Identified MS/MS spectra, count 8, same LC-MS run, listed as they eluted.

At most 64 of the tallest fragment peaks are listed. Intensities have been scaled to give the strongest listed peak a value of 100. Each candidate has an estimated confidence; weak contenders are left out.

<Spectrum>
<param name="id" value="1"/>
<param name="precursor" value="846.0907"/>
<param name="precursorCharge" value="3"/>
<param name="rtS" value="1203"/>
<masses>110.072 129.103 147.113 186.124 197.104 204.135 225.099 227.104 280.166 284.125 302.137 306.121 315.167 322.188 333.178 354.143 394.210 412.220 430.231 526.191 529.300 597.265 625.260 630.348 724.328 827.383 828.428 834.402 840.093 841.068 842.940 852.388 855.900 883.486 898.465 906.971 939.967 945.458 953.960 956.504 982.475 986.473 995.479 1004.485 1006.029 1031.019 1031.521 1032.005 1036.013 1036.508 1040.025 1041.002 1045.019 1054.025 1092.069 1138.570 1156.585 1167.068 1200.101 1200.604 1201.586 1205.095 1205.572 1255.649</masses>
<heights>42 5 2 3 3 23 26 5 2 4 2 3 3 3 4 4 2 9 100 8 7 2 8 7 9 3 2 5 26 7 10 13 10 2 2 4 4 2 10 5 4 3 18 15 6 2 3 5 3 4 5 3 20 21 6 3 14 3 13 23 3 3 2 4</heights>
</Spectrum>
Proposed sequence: HSEGDVVQPGVRDNYGPVTVPEGK
Certainty: 0.99
Peaks accounted for:
mz,ion
110.072,immonium H
129.103,y1-H2O
147.113,y1
186.124,y2-H2O
197.104,a2
204.135,y2
225.099,b2
227.104,internal-PE
284.125,internal-PEG
315.167,y3-H2O
333.178,y3
354.143,b3
412.220,y4-H2O
430.231,y4
526.191,b5
529.300,y5
597.265,a6
625.260,b6
630.348,y6
724.328,b7
827.383,b15++
840.093,precursor-H2O+++
842.940,y16++
852.388,b8
855.900,b16++
883.486,y9
906.971,y17++
953.960,b18++
956.504,y18++
995.479,b19-H2O++
1004.485,b19++
1006.029,y19++
1045.019,b20-H2O++
1054.025,b20++
1092.069,y21++
1156.585,y22++
1167.068,b22++
1200.101,y23++
1200.604,y23++ M+1

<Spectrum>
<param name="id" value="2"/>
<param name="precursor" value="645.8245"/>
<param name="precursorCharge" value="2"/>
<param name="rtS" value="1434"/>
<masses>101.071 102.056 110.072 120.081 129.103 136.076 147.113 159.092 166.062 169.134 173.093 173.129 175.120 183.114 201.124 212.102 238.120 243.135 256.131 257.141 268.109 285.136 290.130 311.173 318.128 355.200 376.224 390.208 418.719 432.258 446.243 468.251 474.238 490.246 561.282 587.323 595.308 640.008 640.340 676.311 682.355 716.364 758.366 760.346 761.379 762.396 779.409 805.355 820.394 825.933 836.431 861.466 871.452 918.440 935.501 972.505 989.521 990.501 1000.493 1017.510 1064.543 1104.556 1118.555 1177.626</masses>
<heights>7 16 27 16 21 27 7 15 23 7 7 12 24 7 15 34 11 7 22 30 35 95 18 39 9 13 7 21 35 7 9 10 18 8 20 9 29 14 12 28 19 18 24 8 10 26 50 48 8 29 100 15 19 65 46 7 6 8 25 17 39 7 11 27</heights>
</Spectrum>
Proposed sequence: WDQVSDAIAASK
Certainty: 0.90
Peaks accounted for:
mz,ion
101.071,immonium Q
129.103,y1-H2O
147.113,y1
159.092,immonium W
376.224,y4
762.396,y8
861.466,y9
972.505,y10-NH3
989.521,y10
1104.556,y11
Another precursor seems to contribute: FHPNVYLEVGPSYKER (3+), giving y1 175.120, b2 285.136, y3 432.258, y5 682.355, b6 758.366, y6 779.409, y7 836.431, b7 871.452, y8 935.501, b8 1000.493, y9 1064.543, y10 1177.626

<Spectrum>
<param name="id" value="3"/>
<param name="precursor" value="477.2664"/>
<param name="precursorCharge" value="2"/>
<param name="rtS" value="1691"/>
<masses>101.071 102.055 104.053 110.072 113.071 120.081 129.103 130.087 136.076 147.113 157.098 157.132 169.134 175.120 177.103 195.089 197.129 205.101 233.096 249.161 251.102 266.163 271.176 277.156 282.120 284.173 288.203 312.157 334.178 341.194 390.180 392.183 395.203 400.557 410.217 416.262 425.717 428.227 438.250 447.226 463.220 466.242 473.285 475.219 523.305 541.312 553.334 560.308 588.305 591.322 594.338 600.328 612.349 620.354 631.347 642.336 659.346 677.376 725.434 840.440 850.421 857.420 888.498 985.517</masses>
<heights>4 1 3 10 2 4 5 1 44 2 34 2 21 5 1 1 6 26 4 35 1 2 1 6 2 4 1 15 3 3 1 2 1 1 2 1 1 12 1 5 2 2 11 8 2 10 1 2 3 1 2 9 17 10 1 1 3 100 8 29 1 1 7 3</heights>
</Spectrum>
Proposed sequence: LYGFGQIR
Certainty: 0.99
Peaks accounted for:
mz,ion
101.071,immonium Q
120.081,immonium F
136.076,immonium Y
175.120,y1
249.161,a2
271.176,y2-NH3
277.156,b2
288.203,y2
334.178,b3
390.180,internal-GFGQ
416.262,y3
473.285,y4
620.354,y5
677.376,y6
840.440,y7
Another precursor seems to contribute: TMPVDYLALSGHK (3+), giving y1 147.113, b2 233.096, y2 284.173, y3 341.194, y4 428.227, y5 541.312, y6 612.349, y7 725.434, y8 888.498

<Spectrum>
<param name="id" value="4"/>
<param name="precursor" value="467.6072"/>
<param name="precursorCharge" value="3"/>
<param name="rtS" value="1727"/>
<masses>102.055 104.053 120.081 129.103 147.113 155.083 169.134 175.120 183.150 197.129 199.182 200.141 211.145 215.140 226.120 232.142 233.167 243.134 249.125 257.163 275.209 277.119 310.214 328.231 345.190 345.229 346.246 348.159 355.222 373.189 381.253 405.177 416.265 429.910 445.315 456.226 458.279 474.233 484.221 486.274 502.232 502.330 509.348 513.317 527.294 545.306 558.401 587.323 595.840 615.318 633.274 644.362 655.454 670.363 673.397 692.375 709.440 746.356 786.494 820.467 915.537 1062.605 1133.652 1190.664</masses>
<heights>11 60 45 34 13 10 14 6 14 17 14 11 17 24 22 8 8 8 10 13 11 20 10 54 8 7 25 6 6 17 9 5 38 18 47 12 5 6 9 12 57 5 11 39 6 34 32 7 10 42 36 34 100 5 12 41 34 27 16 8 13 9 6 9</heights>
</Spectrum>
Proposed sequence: IPGAFEMPLVAKK
Certainty: 0.99
Peaks accounted for:
mz,ion
102.055,immonium E
104.053,immonium M
120.081,immonium F
129.103,y1-H2O
147.113,y1
155.083,internal-PG
183.150,a2
200.141,internal-AK
211.145,b2
226.120,internal-PGA
249.125,internal-FE-CO
275.209,y2
277.119,internal-FE
310.214,internal-PLV
328.231,y6++
346.246,y3
348.159,internal-AFE
373.189,internal-PGAF
381.253,internal-PLVA
405.177,internal-GAFE
429.910,y12+++
445.315,y4
458.279,a5
486.274,b5
502.232,internal-PGAFE
509.348,internal-PLVAK
558.401,y5
587.323,y11-NH3++
595.840,y11++
615.318,b6
633.274,internal-PGAFEM
644.362,y12++
655.454,y6
746.356,b7
786.494,y7
915.537,y8
1062.605,y9
1133.652,y10
1190.664,y11

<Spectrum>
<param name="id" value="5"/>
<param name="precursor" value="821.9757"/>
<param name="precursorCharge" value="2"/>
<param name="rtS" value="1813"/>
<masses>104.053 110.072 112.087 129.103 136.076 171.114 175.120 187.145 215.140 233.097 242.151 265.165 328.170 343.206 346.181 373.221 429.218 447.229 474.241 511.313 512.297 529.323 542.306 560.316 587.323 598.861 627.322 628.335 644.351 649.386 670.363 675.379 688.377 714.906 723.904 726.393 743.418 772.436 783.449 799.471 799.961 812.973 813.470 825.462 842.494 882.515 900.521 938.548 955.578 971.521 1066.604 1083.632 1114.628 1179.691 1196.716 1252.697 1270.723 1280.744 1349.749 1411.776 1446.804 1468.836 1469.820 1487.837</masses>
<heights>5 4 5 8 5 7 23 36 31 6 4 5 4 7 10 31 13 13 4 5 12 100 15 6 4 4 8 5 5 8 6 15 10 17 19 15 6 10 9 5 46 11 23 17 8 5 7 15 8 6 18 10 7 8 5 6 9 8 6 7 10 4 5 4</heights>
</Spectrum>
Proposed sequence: TIMTLQLVVDRPTR
Certainty: 0.99
Peaks accounted for:
mz,ion
104.053,immonium M
112.087,immonium R-NH3
175.120,y1
187.145,a2
215.140,b2
233.097,internal-MT
242.151,internal-LQ
328.170,b3-H2O
346.181,b3
373.221,y3
429.218,b4-H2O
447.229,b4
474.241,internal-MTLQ
511.313,y4-H2O
512.297,y4-NH3
529.323,y4
560.316,b5
598.861,y10++
627.322,y5-NH3
644.351,y5
649.386,y11++
670.363,b6-H2O
688.377,b6
714.906,y12++
726.393,y6-NH3
743.418,y6
783.449,b7-H2O
812.973,precursor-H2O++
825.462,y7-NH3
842.494,y7
882.515,b8-H2O
900.521,b8
938.548,y8-NH3
955.578,y8
1066.604,y9-NH3
1083.632,y9
1114.628,b10
1179.691,y10-NH3
1196.716,y10
1270.723,b11
1280.744,y11-NH3
1411.776,y12-NH3
1468.836,b13

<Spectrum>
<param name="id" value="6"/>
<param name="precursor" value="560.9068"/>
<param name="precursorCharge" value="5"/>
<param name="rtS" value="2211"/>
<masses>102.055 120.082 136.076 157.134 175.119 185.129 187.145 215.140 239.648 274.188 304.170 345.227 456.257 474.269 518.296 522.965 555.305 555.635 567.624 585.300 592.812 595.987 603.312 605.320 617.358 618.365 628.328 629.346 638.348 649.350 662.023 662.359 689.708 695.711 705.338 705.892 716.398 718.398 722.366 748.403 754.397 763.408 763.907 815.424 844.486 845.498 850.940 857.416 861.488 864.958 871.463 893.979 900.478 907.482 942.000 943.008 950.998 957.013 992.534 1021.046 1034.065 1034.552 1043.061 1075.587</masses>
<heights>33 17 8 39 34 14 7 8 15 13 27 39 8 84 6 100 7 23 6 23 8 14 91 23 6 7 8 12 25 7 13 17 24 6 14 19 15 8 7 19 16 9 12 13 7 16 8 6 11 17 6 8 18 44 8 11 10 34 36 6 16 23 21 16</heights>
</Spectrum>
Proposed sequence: AIDQISKDKGLERDMLVATLEEAVR
Certainty: 0.99
Peaks accounted for:
mz,ion
102.055,immonium E
157.134,a2
175.119,y1
185.129,b2
187.145,internal-TL-CO
215.140,internal-TL
274.188,y2
345.227,y3
456.257,y4-H2O
474.269,y4
567.624,b15+++
585.300,y5-H2O
603.312,y5
605.320,b16+++
628.328,b6
638.348,b17+++
662.023,b18+++
662.359,b18+++ M+1
695.711,b19+++
716.398,y6
850.940,b15++
871.463,b8
907.482,b16++
957.013,b17++
992.534,b18++
1034.065,b19-H2O++
1034.552,b19-NH3++
1043.061,b19++

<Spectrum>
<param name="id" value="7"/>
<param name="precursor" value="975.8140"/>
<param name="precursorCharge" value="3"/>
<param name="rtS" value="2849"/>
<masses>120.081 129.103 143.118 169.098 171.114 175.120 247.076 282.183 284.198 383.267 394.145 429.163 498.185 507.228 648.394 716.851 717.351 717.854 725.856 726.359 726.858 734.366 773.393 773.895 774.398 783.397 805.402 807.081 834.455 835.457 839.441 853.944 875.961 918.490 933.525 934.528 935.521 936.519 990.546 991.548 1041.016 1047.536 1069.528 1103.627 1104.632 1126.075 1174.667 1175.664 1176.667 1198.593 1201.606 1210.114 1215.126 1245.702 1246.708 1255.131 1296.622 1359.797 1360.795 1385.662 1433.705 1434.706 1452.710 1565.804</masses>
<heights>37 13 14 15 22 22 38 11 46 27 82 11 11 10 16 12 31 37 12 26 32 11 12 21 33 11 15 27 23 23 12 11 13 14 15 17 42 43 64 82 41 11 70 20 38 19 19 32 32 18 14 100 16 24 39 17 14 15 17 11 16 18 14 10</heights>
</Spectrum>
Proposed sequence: MDFLPALGPGIEDALSNHEIASMVQNR
Certainty: 0.99
Peaks accounted for:
mz,ion
120.081,immonium F
175.120,y1
247.076,b2
282.183,internal-LPA
394.145,b3
507.228,b4
734.366,y6
805.402,y7
918.490,y8
1041.016,y19++
1047.536,y9
1069.528,y20++
1126.075,y21++
1201.606,y23-NH3++
1210.114,y23++
1255.131,b24++
1385.662,y12
Another precursor seems to contribute: AVLVLGHMNPDTDSIIAAIGVADLMTKR (3+), giving b2 171.114, b3 284.198, b4 383.267, y5 648.394, y7 834.455, y8 933.525, b9 935.521, y9 990.546, y10 1103.627, y11 1174.667, y12 1245.702

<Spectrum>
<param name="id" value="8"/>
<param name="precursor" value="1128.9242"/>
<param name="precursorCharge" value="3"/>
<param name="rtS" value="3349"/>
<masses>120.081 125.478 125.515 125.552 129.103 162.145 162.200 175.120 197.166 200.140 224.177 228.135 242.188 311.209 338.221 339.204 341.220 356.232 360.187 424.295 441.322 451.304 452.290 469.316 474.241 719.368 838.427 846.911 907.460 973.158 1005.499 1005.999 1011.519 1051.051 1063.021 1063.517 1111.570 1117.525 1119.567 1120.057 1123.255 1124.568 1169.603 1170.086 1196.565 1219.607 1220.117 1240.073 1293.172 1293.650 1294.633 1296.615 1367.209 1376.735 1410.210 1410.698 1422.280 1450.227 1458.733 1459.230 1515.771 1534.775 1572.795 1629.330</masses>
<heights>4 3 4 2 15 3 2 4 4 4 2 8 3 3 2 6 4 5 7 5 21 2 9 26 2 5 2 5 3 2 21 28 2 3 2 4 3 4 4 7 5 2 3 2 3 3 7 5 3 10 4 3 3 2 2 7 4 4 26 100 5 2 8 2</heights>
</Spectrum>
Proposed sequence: KLNIPSFFTVLDGFIPLTSMSELDEQMRR
Certainty: 0.90
Peaks accounted for:
mz,ion
120.081,immonium F
175.120,y1
224.177,b2-H2O
242.188,b2
338.221,b3-H2O
339.204,b3-NH3
341.220,internal-LNI
356.232,b3
360.187,y5++
441.322,a4
451.304,b4-H2O
452.290,b4-NH3
469.316,b4
474.241,y7++
719.368,y5
846.911,y14++
1005.499,y17++
1005.999,y17++ M+1
1063.021,y18++
1063.517,y18++ M+1
1123.255,precursor-NH3+++
1219.607,y21++
1220.117,y21++ M+1
1410.210,y24++
1450.227,y25-NH3++
1458.733,y25++

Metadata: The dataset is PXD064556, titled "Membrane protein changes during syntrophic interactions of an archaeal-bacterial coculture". The study covers Nitratidesulfovibrio vulgaris str. Hildenborough and Methanococcus maripaludis S2. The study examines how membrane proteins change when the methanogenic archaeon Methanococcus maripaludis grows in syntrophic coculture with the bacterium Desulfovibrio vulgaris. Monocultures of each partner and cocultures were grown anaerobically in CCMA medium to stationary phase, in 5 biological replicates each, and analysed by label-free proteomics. Sample details: material: whole cells; medium: CCMA medium, anaerobic, 37 °C; time: stationary phase. Enzyme: trypsin. Run on Orbitrap Exploris 480, fragmented with HCD.